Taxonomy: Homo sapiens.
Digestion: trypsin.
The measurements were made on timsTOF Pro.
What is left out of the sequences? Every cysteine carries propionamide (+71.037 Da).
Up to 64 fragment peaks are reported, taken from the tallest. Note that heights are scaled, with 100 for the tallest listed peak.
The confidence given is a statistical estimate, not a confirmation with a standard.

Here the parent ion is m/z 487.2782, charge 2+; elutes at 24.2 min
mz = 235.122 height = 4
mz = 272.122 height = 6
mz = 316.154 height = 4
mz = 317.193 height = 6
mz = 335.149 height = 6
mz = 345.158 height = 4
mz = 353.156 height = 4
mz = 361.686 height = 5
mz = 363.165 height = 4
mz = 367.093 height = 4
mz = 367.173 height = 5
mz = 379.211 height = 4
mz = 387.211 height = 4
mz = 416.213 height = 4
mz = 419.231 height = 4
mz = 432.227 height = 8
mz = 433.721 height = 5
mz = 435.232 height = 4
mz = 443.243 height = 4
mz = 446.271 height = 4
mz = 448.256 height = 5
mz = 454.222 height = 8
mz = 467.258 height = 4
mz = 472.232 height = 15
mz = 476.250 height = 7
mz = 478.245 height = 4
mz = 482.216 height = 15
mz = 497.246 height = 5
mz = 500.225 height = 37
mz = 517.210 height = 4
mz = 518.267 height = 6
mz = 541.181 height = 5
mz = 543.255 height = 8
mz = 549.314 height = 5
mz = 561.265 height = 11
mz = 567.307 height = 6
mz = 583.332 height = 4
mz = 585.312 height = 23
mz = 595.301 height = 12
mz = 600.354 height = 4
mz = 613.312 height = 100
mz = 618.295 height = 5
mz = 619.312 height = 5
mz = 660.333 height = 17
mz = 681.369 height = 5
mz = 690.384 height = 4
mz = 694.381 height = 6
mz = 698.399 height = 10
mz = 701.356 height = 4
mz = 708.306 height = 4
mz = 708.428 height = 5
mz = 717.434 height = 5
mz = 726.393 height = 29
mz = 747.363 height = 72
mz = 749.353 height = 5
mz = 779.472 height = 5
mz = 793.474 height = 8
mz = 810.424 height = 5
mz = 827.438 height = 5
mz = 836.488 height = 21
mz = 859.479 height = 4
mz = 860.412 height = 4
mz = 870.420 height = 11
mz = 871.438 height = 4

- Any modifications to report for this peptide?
  Modifications to report: none.

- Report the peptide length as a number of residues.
  Number of residues: 9.

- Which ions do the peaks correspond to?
  708.43 is y6, 779.47 is y7, 836.49 is y8, 353.16 is b4, 500.23 is b5, 613.31 is b6, 726.39 is b7, 827.44 is b8, 335.15 is b4-18, 482.22 is b5-18, 595.30 is b6-18, 472.23 is a5, 585.31 is a6, 698.40 is a7, 363.17 is int(GASF), 419.23 is int(ASFI)

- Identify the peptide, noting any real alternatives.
  HGASFIITK (0.99)

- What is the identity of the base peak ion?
  You are looking at b6 at m/z 613.312, which corresponds to the first 6 residues (HGASFI), charge 1+.

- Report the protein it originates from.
  NBAS subunit of NRZ tethering complex (NBAS, A2RRP1), residues 46 to 54.

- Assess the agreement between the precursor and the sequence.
  That is an error of +2.6 ppm, since the calculated m/z is 487.2769.